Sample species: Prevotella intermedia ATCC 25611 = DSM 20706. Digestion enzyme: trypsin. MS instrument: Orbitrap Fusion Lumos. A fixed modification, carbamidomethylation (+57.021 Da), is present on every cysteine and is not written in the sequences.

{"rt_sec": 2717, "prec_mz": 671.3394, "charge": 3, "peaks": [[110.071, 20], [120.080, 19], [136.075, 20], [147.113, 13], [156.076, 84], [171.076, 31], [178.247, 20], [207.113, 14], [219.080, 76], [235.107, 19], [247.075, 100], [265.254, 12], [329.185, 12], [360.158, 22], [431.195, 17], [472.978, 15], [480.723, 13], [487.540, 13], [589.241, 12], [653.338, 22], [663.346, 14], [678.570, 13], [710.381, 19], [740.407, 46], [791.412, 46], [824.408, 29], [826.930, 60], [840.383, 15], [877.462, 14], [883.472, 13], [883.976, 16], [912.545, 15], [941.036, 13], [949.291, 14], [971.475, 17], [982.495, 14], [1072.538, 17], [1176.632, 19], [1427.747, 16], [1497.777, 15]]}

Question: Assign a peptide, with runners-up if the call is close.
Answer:
  DMIAYIENGKHPNLFLH - almost certain, 99%

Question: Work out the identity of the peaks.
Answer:
110.071	H immonium
120.080	F immonium
136.075	Y immonium
156.076	y1
207.113	int. AY-CO
219.080	a2
235.107	int. AY
247.075	b2
360.158	b3
431.195	b4
653.338	y11^2
740.407	y6
791.412	y13^2
826.930	y14^2
877.462	y7
883.472	y15^2
883.976	y15^2 M+1
1176.632	y10